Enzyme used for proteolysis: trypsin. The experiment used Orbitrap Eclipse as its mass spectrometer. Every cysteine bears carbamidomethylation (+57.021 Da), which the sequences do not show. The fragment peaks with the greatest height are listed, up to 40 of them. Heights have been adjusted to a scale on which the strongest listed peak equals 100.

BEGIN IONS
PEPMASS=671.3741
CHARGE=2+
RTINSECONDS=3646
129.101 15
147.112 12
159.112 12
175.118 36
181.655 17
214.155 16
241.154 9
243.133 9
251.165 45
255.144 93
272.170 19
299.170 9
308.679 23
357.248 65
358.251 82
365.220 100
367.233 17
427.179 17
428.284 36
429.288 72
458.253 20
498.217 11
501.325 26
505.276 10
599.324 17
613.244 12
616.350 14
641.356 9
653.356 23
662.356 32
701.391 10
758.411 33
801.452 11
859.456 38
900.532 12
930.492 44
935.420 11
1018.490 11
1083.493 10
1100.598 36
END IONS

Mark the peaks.
y1 at 175.118 | y4 at 505.276 | y6 at 701.391 | y7 at 758.411 | y8 at 859.456 | y9 at 930.492 | y11 at 1100.598 | b3 at 299.170 | b7 at 641.356 | a2 at 214.155

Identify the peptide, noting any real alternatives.
QLGIATGPVTTQR
ID confidence: fairly high

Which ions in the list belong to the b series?
b3 and b7.